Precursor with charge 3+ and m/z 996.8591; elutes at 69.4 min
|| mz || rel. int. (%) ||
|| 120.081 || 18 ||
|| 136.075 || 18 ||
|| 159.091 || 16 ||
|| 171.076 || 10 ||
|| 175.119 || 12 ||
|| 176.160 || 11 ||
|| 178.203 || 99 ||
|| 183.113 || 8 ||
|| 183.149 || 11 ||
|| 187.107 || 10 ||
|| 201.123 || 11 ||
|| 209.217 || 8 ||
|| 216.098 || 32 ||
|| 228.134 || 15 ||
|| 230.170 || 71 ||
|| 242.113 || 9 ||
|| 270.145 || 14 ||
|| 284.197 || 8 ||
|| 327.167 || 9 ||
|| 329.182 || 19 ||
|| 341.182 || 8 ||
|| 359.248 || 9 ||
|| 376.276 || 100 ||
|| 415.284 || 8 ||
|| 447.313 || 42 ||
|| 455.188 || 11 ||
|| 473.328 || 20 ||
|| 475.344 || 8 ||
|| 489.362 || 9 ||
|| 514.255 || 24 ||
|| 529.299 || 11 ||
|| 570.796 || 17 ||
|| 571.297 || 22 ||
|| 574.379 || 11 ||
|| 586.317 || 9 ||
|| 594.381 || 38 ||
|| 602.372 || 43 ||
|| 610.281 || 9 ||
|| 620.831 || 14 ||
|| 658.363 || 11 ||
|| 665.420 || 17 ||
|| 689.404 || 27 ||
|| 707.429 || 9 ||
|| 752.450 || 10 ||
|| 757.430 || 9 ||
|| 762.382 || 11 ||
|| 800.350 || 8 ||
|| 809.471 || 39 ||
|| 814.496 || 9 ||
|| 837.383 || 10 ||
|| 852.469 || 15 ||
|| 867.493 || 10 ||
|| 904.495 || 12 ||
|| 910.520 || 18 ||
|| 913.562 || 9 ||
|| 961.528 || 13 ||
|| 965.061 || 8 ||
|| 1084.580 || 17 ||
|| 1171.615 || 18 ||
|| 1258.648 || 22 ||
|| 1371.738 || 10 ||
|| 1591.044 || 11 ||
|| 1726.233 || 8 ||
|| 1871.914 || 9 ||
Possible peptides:
1. TNLLSGVTVSALSADTSLSSSSTGSAFAK[TMT6plex], probability 99%
Chemical formula: C124[13C]4H215N32[15N]O48; Theoretical neutral mass: 2987.5502 Da; Mass error: +1.8 ppm; Matched intensity: 44%; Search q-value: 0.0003; Measured neutral mass: 2987.555 Da
Identified fragments: 120.081 is imm. F, 216.098 is b2, 230.170 is intact tag, 329.182 is b3, 359.248 is y1-NH3, 376.276 is y1, 447.313 is y2, 529.299 is b5, 586.317 is b6, 594.381 is y3, 665.420 is y4, 752.450 is y5, 809.471 is y6, 867.493 is b9-H2O, 910.520 is y7, 1084.580 is y9, 1171.615 is y10, 1258.648 is y11, 1371.738 is y12

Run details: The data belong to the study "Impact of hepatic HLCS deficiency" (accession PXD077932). Sample species: Mus musculus. Sample details: run type: fraction series; material: liver; genotype: Hlcs floxed; time: 24 h fasted; tmt mix: eGFP-injected control and iCre-injected Hlcs liver knockout; fraction: 6. Enzyme: trypsin. Measured on Orbitrap Fusion Lumos (HCD).